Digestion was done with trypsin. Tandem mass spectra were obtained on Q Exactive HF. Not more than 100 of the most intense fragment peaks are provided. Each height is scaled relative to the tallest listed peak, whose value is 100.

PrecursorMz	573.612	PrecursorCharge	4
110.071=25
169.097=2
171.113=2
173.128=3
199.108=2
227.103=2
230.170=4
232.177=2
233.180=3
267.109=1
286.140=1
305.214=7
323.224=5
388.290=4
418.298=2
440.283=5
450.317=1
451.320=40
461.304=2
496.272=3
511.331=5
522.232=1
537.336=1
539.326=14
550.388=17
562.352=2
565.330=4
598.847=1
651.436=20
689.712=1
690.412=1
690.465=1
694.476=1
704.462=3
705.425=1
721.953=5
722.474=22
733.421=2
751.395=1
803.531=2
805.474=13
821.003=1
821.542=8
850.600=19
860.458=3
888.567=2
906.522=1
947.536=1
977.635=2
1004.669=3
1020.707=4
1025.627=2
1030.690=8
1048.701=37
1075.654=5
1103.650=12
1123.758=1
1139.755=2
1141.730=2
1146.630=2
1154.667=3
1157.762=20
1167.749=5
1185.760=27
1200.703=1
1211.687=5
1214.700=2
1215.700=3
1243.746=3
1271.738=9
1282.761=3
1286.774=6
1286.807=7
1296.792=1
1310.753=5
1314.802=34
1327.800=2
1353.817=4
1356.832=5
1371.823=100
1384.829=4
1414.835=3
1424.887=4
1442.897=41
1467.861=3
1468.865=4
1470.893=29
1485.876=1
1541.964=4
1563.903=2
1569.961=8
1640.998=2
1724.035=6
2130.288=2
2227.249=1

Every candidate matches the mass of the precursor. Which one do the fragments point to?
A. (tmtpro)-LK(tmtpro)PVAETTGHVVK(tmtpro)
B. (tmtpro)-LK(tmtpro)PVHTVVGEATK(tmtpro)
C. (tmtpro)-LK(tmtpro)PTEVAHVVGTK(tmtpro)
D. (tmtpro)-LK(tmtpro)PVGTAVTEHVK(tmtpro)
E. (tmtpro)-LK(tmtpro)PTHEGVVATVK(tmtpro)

It's E: (tmtpro)-LK(tmtpro)PTHEGVVATVK(tmtpro). b and y ions matched to peaks: 4 for A, 3 for B, 5 for C, 4 for D and 16 for E.

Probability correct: 0.99
What each peak is: 110.071 H immonium, 171.113 internal VA, 199.108 internal PT, 267.109 internal HE, 286.140 internal EGV, 305.214 cleaved tag, 418.298 b1, 451.320 y1, 522.232 internal PTHEG, 550.388 y2, 651.436 y3, 704.462 y4-H2O, 722.474 y4, 803.531 y5-H2O, 821.003 b10++, 821.542 y5, 850.600 b2, 977.635 y7, 1020.707 a4, 1030.690 b4-H2O, 1048.701 b4, 1157.762 a5, 1167.749 b5-H2O, 1185.760 b5, 1286.807 a6, 1296.792 b6-H2O, 1314.802 b6, 1353.817 b7-H2O, 1371.823 b7, 1442.897 a8, 1470.893 b8, 1541.964 a9, 1569.961 b9, 1640.998 b10, 1724.035 b11-H2O